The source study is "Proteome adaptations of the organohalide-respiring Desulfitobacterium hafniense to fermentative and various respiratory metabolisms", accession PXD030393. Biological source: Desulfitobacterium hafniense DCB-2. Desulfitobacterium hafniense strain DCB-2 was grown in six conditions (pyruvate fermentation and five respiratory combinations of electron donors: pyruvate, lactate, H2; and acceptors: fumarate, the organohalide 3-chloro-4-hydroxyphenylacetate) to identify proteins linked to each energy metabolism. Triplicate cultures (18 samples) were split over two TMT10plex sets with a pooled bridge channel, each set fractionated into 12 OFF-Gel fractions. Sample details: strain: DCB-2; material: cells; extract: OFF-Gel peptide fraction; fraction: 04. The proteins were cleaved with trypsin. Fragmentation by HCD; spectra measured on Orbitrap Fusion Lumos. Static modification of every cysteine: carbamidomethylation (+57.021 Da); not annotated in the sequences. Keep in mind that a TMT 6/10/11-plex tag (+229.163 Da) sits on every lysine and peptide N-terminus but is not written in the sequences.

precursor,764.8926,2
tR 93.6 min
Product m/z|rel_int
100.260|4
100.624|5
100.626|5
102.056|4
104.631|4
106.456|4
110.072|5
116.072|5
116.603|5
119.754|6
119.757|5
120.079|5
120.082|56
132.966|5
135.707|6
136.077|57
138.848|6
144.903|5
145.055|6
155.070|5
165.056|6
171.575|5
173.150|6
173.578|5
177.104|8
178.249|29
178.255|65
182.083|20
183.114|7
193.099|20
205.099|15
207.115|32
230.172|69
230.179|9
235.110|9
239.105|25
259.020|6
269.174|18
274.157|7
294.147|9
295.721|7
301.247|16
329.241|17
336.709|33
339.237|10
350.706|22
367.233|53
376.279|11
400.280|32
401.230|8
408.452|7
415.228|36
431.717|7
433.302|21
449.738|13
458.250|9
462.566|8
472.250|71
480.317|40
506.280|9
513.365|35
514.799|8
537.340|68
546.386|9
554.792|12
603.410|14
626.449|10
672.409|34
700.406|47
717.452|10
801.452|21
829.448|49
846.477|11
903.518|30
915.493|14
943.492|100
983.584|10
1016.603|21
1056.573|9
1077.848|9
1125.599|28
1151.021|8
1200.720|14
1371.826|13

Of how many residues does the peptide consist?
Length: 11 residues.

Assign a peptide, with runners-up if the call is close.
1. HLGYENISFGY (0.99)

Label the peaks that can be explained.
ion	m/z
y1+	182.083
y2+	239.105
b1+	367.233
b2+	480.317
b3+	537.340
b4+	700.406
b5+	829.448
b5++	415.228
b6+	943.492
b6++	472.250
b7+	1056.573
b8-H2O+	1125.599
a1+	339.237
a4+	672.409
a5+	801.452
a6+	915.493
FG-CO internal	177.104
FG internal	205.099
SF-CO internal	207.115
SF internal	235.110
immonium E	102.056
immonium H	110.072
immonium F	120.082
immonium Y	136.077
tag ion	230.172

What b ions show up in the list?
b1, b2, b3, b4, b5, b6 and b7.

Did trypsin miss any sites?
None were missed.

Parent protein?
Methyltransferase FkbM family (Dhaf_4179, B8FTU5), residues 117 to 127.

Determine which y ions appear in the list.
y1 and y2.